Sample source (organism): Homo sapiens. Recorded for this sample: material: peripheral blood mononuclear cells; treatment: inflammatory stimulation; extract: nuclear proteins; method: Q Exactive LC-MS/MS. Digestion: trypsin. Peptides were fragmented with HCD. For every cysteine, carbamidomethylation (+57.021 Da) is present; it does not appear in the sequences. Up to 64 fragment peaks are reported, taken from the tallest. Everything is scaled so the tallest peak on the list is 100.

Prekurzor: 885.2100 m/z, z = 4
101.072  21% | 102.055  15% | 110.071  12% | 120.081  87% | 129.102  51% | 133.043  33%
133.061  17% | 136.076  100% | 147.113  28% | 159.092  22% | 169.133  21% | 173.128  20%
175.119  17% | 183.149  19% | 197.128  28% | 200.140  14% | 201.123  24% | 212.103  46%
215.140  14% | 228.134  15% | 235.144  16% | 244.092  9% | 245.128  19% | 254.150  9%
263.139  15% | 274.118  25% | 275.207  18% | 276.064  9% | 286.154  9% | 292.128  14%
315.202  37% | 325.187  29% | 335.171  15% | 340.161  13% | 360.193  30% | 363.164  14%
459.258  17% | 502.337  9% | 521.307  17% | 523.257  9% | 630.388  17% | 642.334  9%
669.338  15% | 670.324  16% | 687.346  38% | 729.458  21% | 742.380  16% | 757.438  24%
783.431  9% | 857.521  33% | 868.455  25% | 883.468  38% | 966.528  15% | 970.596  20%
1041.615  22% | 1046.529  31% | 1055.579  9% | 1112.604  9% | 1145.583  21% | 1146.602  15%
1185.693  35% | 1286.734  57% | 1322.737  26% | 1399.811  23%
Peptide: FSGAPNLPVYVVDCSSSGTSILTGSAIQVQNIKK
Assignment confidence: very strong
Mods: only the fixed ones
Formula: C155H253N41O51S
Calculated mass: 3536.8185 Da
From protein: Structural maintenance of chromosomes flexible hinge domain-containing protein 1 (SMCHD1, A6NHR9)
Order taken from the database: F1-G3, P5-L7, P8-V9, V12-S15, S16-I21, G24-A26, N31-I32
Annotated peaks:
136.076,immonium Y
120.081,immonium F
1286.734,y12
129.102,y1-H2O
212.103,internal PN
687.346,b7
883.468,b9
1185.693,y11
857.521,y7
133.043,immonium C(cam)
1046.529,b10
360.193,internal PVY
325.187,internal PNL
147.113,y1
197.128,internal PV
274.118,b3-H2O
201.123,internal SI
1399.811,y13
1145.583,b11
729.458,y6
169.133,internal PV-CO
101.072,immonium Q
970.596,y8
173.128,internal SI-CO
275.207,y2
630.388,y5
521.307,internal PNLPV
459.258,internal PVYV
670.324,b7-NH3
235.144,internal VY-CO
263.139,internal VY
669.338,b7-H2O
228.134,internal NL
335.171,a4
966.528,y19²⁺
215.140,internal LT
363.164,b4
292.128,b3
200.140,internal NL-CO
340.161,internal GAPN
276.064,internal DC
502.337,y4